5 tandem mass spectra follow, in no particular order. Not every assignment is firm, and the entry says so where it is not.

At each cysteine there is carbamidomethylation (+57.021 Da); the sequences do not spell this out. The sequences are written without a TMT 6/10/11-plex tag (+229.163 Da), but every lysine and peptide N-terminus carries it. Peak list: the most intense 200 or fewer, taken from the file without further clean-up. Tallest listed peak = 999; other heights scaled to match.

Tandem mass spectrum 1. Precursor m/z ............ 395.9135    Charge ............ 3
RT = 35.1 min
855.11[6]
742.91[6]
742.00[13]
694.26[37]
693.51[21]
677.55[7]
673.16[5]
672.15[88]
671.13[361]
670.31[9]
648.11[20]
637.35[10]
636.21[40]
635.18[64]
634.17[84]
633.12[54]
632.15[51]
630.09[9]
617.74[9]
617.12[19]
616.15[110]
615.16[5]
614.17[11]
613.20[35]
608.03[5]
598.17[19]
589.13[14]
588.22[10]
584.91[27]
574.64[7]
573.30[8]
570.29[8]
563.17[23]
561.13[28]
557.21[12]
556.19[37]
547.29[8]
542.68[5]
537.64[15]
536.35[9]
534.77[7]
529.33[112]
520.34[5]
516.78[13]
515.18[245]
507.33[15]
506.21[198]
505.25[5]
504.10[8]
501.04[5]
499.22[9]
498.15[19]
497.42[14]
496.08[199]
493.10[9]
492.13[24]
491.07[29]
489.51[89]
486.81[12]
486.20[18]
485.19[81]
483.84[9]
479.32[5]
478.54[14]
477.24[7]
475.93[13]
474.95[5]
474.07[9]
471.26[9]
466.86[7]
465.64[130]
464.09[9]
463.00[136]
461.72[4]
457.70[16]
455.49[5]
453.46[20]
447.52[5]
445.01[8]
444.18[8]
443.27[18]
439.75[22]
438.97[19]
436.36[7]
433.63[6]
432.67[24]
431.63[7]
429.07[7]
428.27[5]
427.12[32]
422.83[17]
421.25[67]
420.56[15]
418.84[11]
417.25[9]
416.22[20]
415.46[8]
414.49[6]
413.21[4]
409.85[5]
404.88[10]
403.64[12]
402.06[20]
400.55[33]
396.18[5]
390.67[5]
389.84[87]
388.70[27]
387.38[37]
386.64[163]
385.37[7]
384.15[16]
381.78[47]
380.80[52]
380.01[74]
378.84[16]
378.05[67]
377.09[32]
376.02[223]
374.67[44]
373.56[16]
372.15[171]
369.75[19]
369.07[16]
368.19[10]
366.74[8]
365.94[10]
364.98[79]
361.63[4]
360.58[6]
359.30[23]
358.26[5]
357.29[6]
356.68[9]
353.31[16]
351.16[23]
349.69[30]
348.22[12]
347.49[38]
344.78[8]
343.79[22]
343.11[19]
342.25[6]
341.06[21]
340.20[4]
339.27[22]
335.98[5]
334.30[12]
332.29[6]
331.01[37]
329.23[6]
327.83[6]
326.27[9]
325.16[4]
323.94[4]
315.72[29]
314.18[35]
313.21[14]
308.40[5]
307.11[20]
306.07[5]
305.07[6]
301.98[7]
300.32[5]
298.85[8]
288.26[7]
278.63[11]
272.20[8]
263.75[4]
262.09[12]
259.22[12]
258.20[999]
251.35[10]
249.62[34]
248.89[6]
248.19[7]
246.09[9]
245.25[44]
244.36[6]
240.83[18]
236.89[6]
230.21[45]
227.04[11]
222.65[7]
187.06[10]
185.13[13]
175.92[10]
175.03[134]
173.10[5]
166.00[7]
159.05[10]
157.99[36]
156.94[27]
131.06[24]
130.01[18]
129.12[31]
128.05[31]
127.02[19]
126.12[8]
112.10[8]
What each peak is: y4 2+ = 258.20, b5 = 671.13, y4 = 515.18, b8 2+ = 506.21, b2 = 372.15, y1 = 175.03, b5 isotope = 672.15, parent-H2O 3+ = 389.84, b3 = 485.19, b4 = 556.19, y2 = 331.01, y1-NH3 = 157.99, y3-NH3 = 427.12, y5 2+ = 315.72, y6 2+ = 351.16, b3 isotope = 486.20, b4 isotope = 557.21, y3-NH3 isotope = 428.27
Leading candidate: AALADALRR - 90%

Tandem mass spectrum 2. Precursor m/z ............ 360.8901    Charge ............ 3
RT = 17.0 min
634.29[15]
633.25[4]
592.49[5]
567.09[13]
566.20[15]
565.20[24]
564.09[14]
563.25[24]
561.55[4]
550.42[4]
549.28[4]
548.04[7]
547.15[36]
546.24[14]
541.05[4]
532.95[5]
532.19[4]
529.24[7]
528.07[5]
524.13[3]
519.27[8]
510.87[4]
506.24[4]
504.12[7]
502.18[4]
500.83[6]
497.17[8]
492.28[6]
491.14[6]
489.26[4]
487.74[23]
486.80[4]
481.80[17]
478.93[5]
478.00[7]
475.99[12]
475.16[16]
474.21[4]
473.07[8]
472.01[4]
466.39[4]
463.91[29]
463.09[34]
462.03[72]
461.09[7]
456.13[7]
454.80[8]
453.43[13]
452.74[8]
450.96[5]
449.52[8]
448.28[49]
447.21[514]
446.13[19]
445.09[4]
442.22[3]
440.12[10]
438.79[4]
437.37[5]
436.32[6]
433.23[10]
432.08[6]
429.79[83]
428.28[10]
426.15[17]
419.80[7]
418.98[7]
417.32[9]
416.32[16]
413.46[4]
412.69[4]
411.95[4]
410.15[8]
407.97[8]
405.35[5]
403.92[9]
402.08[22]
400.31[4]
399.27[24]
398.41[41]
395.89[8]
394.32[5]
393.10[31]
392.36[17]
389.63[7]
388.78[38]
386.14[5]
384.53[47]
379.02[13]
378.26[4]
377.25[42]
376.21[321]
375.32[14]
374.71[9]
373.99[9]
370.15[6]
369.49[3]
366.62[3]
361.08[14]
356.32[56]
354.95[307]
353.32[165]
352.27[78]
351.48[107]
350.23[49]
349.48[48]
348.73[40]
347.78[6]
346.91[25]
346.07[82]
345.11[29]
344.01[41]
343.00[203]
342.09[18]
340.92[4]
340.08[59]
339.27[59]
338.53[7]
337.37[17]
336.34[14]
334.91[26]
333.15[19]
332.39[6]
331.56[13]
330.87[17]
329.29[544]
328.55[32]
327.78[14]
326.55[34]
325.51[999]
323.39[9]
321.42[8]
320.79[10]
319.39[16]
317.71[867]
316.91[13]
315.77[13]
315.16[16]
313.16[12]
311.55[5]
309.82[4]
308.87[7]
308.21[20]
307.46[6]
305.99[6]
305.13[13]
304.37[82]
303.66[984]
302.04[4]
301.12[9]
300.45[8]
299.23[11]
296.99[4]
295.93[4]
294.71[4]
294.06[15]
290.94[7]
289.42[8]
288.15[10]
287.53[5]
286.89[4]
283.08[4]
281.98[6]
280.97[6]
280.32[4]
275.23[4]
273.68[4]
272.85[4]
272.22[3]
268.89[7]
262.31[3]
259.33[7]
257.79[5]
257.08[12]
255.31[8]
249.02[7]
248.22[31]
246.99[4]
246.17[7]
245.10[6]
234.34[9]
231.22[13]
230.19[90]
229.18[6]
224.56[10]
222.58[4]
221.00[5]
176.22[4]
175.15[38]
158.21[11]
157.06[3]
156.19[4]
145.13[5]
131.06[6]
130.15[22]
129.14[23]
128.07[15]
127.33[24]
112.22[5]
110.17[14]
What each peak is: no assignments
Leading candidate: no peptide assigned

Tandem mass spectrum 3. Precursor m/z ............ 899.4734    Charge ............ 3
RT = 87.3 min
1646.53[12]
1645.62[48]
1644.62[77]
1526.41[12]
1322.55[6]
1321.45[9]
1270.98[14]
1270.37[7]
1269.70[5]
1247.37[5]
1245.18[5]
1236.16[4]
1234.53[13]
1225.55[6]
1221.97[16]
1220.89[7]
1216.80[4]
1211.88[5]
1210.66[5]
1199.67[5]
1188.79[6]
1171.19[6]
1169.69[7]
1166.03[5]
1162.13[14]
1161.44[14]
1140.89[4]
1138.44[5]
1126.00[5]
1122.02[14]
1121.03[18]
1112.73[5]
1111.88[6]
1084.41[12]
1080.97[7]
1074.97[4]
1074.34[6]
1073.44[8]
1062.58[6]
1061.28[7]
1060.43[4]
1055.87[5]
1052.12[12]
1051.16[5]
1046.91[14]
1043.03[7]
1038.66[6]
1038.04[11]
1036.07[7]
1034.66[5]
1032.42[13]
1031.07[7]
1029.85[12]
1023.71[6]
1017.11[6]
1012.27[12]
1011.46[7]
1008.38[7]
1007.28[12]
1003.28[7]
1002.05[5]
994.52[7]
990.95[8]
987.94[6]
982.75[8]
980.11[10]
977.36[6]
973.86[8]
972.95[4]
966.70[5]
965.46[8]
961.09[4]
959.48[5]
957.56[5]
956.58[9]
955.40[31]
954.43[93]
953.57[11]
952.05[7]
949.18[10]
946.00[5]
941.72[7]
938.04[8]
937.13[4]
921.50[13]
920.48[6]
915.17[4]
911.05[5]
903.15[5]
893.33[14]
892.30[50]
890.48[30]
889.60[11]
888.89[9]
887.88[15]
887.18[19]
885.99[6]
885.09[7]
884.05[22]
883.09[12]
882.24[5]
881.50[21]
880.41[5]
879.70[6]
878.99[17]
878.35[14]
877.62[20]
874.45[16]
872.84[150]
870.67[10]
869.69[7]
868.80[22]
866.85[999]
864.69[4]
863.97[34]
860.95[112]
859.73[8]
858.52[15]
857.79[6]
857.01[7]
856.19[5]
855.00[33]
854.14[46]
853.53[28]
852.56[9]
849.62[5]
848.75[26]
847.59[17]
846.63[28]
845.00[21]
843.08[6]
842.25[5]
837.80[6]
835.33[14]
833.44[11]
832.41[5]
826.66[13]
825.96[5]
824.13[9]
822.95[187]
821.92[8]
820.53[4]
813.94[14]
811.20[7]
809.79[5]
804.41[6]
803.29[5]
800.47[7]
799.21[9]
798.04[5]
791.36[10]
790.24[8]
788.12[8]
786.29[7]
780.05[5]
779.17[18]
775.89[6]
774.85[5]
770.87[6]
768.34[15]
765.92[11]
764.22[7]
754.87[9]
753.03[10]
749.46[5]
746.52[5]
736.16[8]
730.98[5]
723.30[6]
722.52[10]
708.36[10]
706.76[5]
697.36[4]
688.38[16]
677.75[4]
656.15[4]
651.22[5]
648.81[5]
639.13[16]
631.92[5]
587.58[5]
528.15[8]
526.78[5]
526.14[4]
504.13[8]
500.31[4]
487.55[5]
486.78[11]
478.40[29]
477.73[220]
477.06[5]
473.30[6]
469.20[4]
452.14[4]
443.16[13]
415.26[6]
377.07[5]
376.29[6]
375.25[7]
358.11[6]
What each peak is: parent-H3PO4 3+ = 866.85, b5-H3PO4 2+ = 477.73, y15 2+ = 822.95, b5-H3PO4 = 954.43, y15 = 1644.62, y8 = 892.30, y15 isotope = 1645.62, b12-H3PO4 2+ = 854.14, b5-H3PO4 isotope = 955.40, y8 isotope = 893.33
Leading candidate: QGLKS[+79.9663]PPESLNDLGAFESLR - 98%

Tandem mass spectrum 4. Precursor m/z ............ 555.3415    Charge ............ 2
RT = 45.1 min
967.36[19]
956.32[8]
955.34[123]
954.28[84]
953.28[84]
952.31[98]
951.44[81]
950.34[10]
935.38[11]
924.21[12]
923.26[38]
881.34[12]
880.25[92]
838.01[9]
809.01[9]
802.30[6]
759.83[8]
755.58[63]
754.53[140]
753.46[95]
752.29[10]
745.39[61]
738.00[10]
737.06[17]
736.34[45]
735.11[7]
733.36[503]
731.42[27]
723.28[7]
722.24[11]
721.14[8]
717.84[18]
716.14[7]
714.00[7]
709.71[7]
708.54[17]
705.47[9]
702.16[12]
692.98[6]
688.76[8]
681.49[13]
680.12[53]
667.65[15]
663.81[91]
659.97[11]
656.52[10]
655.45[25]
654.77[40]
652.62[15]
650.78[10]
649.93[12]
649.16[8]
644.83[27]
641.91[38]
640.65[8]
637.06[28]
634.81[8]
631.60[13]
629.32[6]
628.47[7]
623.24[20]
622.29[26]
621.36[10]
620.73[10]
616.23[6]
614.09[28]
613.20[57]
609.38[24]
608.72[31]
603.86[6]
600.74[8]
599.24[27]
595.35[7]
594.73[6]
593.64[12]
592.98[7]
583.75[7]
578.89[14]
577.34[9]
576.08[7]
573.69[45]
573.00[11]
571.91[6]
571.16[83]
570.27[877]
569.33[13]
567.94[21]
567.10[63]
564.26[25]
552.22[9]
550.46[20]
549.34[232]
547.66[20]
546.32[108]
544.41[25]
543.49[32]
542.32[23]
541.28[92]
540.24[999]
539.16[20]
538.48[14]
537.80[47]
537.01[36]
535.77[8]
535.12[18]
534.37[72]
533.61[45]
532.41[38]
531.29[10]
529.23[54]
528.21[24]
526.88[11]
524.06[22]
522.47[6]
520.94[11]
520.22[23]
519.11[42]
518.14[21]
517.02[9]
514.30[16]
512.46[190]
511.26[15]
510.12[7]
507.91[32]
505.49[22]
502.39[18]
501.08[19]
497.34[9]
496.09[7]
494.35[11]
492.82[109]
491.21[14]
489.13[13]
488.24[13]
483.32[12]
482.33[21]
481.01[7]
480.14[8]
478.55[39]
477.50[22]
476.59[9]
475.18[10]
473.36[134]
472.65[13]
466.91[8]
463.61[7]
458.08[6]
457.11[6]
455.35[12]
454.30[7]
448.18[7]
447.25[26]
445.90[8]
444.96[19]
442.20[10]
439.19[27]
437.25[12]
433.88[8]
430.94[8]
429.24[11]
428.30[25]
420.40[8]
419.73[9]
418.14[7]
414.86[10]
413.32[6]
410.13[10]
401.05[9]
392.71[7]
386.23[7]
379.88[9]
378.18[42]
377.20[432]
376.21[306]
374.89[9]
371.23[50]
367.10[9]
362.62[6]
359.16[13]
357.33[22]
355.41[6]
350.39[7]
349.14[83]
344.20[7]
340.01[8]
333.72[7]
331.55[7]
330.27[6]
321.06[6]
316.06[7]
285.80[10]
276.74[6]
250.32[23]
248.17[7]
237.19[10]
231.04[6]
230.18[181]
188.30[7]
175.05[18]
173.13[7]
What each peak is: no assignments
Leading candidate: unknown

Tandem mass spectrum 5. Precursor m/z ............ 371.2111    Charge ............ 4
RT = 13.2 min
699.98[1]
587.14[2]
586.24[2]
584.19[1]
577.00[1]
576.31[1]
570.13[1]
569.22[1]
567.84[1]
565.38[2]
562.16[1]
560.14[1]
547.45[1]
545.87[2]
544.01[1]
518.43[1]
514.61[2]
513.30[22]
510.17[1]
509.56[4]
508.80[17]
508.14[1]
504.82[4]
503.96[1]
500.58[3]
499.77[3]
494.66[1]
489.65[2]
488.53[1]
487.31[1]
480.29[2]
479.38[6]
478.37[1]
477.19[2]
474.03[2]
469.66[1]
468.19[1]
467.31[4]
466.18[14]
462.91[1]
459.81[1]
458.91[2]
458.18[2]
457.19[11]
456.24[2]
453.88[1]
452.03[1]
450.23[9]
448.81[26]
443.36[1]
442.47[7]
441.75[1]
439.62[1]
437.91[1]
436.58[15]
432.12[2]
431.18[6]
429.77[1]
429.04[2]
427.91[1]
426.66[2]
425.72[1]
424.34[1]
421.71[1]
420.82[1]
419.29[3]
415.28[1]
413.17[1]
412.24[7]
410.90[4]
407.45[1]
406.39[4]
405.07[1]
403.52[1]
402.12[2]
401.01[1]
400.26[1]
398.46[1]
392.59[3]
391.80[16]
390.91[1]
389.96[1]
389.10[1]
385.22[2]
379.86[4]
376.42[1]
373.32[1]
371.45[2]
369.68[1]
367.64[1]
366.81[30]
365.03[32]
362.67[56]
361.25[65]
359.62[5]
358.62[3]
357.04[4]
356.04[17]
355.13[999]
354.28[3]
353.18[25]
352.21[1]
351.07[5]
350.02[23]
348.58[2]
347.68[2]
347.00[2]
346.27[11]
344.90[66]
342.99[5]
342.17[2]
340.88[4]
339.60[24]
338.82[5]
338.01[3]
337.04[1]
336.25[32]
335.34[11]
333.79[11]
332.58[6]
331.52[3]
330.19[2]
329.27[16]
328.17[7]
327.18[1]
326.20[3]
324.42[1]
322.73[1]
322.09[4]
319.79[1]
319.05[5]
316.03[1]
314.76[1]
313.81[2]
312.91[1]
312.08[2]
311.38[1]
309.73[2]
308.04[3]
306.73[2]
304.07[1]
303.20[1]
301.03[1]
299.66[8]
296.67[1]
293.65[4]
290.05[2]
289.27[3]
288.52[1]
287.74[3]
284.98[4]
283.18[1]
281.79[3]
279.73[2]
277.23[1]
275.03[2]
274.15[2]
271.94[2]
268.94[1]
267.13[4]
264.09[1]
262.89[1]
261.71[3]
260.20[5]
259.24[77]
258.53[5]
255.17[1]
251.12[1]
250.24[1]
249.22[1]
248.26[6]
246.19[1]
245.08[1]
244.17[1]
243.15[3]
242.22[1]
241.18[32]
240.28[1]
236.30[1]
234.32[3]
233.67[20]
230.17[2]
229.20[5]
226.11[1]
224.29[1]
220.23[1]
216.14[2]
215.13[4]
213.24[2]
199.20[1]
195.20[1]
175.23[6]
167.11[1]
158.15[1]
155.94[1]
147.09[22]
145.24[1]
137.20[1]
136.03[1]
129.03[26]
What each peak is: no assignments
Leading candidate: unidentified

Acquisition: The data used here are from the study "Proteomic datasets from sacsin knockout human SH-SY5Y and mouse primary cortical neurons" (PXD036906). Sampled organism(s): Mus musculus. The enzyme used for digestion was trypsin. Precursor fragmentation: CID. Fragment masses are of low resolution, good to about 0.5 m/z.